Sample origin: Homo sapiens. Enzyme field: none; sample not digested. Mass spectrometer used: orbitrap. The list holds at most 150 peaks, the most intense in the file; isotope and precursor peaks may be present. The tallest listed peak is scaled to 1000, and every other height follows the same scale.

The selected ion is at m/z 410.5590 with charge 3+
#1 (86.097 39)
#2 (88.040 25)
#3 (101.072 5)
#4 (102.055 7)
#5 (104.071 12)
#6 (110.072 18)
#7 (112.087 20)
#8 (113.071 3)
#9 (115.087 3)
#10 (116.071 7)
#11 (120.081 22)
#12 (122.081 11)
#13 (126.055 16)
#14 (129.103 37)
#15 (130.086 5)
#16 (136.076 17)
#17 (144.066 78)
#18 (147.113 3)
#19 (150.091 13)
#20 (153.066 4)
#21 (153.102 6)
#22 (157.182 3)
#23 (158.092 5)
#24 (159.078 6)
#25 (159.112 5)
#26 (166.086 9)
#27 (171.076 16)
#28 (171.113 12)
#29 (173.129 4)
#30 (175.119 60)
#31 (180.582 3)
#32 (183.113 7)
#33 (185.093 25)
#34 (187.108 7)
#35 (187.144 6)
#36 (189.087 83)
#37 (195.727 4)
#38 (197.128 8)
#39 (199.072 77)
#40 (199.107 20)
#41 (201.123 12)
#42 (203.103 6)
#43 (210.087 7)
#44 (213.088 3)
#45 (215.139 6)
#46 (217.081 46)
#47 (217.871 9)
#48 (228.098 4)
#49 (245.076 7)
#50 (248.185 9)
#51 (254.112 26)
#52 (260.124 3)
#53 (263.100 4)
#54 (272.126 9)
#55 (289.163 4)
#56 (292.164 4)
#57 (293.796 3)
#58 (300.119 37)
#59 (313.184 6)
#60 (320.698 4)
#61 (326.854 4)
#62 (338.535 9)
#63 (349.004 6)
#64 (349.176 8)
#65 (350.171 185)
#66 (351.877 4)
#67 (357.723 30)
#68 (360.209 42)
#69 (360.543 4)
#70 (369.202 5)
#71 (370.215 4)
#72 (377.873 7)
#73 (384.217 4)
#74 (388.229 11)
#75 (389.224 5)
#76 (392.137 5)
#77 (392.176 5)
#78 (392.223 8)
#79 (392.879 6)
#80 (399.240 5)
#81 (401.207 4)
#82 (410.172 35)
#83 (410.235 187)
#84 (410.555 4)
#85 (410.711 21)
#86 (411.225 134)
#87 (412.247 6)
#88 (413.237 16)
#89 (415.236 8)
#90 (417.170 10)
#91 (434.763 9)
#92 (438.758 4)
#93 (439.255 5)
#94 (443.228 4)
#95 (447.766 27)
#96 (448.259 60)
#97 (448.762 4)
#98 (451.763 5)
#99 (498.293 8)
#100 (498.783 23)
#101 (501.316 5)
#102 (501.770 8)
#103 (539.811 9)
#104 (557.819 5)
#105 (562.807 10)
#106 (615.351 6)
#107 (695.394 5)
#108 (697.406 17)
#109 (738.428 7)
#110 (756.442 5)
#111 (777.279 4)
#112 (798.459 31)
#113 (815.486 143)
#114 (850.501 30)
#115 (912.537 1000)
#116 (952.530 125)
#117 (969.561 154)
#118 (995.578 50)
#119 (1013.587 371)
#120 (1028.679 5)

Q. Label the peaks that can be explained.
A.
y1	175.119
y2	289.163
y3	388.229
y4	501.316
y6++	357.723
y7	815.486
y8	912.537
y9	1013.587
y9+++	338.535
y10++	557.819
b2	217.081
y1-NH3	158.092
y5-NH3++	320.698
y6-NH3	697.406
y7-NH3	798.459
y7-H2O++	399.240
y8-H2O++	447.766
y8-NH3++	448.259
y9-H2O	995.578
y9-H2O++	498.293
y9-NH3++	498.783
b2-H2O	199.072
b3-H2O	300.119
a1	88.040
a2	189.087
internal-TG	159.078
internal-TP-CO	171.113
internal-TT-H2O	185.093
internal-TP	199.107
internal-TT	203.103
internal-TTPT	401.207
Imm-L/I	86.097
Imm-R-NH3	112.087
y8-NH3++ 13C	448.762

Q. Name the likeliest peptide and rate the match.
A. DTTPTGRIVNR
Match confidence: 0.99
Lower-ranked matches: none close